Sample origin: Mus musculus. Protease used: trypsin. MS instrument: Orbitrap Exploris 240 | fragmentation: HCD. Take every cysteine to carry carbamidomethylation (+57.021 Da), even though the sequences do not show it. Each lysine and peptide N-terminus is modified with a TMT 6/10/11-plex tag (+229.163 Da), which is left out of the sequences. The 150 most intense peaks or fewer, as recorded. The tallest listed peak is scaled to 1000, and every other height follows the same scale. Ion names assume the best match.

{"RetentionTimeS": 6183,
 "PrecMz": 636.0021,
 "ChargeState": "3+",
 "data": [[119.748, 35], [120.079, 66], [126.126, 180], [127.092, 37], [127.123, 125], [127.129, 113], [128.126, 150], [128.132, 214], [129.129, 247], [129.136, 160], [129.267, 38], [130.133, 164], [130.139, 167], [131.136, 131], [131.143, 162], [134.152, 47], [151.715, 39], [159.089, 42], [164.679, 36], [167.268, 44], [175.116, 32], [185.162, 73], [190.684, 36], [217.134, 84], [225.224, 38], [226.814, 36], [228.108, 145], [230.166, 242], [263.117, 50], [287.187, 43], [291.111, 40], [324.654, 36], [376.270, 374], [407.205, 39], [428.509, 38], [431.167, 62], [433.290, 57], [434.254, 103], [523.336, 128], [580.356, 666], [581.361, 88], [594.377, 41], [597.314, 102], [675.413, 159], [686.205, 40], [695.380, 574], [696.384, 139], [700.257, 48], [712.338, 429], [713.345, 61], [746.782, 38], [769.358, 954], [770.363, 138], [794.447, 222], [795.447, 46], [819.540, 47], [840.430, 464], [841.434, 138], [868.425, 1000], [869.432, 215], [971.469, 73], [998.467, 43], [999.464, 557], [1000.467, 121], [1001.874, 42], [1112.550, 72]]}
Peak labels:
376.270 → y1 +K
523.336 → y2 +F
580.356 → y3 +G
695.380 → y4 +D
794.447 → y5 +V
287.187 → b1 +G
434.254 → b2 +F
597.314 → b3 +Y
712.338 → b4 +D
769.358 → b5 +G
868.425 → b6 +V
999.464 → b7 +M
1112.550 → b8 +L
840.430 → a6
971.469 → a7
120.079 → Imm-F
230.166 → intact tag
126.126 → reporter
127.123 → reporter
127.129 → reporter
128.126 → reporter
128.132 → reporter
129.129 → reporter
129.136 → reporter
130.133 → reporter
130.139 → reporter
131.136 → reporter
131.143 → reporter
581.361 → y3+i
696.384 → y4+i
713.345 → b4+i
770.363 → b5+i
795.447 → y5+i
841.434 → a6+i
869.432 → b6+i
1000.467 → b7+i
Best match: GFYDGVMLVDGFK
Chance of being right: 0.99
Modified residues: only the fixed ones
Mass error: -14.0 ppm
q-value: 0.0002
From protein: Leucine--tRNA ligase, cytoplasmic (Lars1, Q8BMJ2)
Position in protein: 473-485
Organism: Mus musculus
Observed mass: 1904.984 Da
Order not fixed by the main ion series: none